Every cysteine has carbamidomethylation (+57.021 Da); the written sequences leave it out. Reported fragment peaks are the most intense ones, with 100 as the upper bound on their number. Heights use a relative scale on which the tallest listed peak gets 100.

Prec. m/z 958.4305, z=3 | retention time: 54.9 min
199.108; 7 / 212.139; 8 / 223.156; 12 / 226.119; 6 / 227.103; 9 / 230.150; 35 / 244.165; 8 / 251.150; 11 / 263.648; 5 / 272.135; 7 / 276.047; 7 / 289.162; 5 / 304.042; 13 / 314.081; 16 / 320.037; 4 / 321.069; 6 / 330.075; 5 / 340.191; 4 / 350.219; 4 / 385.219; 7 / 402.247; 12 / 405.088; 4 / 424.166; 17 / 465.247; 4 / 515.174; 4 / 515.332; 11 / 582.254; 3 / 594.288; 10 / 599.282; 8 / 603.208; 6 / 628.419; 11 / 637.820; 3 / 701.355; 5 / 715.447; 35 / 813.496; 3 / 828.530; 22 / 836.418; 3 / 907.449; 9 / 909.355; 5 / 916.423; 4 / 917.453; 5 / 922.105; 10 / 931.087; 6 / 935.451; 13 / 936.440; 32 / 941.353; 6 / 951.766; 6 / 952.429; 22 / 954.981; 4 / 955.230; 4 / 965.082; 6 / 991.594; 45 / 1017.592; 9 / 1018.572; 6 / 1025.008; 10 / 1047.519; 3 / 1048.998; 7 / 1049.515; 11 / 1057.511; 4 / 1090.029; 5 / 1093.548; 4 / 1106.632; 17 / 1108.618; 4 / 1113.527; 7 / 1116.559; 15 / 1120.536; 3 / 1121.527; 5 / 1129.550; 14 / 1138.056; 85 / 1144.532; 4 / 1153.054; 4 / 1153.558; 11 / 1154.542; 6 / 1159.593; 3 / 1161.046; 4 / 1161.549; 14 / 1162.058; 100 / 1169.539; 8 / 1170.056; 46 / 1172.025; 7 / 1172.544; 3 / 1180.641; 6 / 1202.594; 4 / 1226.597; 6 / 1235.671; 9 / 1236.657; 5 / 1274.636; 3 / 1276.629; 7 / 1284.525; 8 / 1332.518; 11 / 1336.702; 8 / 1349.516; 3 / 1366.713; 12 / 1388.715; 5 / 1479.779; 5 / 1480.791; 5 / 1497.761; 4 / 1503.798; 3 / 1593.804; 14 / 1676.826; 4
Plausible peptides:
* CCTKPESERMPCTEDYLSLILNR picked at isotope +1 | probable
Mods: only the fixed ones | Calculated monoisotopic mass: 2871.3024 Da | Matched intensity: 36% | Protein: Albumin (ALB, P02769) | Observed mass: 2872.270 Da (M+1 peak)
Peak identities:
- y2, 289.162
- y3, 402.247
- y4, 515.332
- y5, 628.419
- y6, 715.447
- y7, 828.530
- y8, 991.594
- y9, 1106.632
- y10, 1235.671
- y11, 1336.702
- y13, 1593.804
- y17²⁺, 1048.998
- y18²⁺, 1113.527
- y19²⁺, 1162.058
- y21²⁺, 1276.629
- b2, 321.069
- y2-NH3, 272.135
- y3-NH3, 385.219
- y19-H2O²⁺, 1153.054
- y19-NH3²⁺, 1153.558
- prec-NH3³⁺, 952.429
- PESER internal, 599.282
- PCTED internal, 603.208

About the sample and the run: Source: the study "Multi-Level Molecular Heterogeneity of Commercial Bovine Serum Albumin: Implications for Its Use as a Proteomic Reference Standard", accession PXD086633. In terms of species, the sample is from Bos taurus. Sample conditions: material: commercial serum albumin preparation; commercial source: Merck-Sigma; extract: reduced, carbamidomethylated, trypsin digest. Proteolysis was carried out with trypsin. Fragmentation was carried out by HCD, with Q Exactive as the instrument.